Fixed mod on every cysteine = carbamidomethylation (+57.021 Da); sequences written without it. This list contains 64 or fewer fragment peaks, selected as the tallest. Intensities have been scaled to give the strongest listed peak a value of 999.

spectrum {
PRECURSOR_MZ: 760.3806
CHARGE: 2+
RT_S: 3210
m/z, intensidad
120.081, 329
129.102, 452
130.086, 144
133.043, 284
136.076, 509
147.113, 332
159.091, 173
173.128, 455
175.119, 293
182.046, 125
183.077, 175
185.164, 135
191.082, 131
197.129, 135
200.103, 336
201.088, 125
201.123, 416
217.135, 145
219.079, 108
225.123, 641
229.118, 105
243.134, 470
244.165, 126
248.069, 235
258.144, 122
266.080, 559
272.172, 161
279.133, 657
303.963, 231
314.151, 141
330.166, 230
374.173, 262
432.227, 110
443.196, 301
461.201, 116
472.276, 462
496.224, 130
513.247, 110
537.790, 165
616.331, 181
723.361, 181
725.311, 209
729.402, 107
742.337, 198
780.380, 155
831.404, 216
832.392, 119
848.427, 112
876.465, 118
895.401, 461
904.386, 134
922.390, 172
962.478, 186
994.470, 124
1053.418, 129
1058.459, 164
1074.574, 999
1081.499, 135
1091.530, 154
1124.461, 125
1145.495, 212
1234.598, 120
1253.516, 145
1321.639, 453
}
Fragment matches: 147.113 = y1 +K, 472.276 = y4 +PVE, 962.478 = y8, 1091.530 = y9 +E, 201.123 = b2 +SI, 330.166 = b3 +E, 129.102 = y1-H2O, 130.086 = y1-NH3, 258.144 = y2-H2O, 173.128 = a2, 120.081 = imm(F)
Candidate: SIEVEN[Deamidated]DFLPVEK
Probability: 0.70
Close rivals: nothing close

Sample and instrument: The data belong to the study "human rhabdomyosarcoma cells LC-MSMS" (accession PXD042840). The sample was prepared from Homo sapiens. The sample: run type: blank. Cleavage enzyme: trypsin. The spectra come from Q Exactive HF, and fragmentation was by HCD.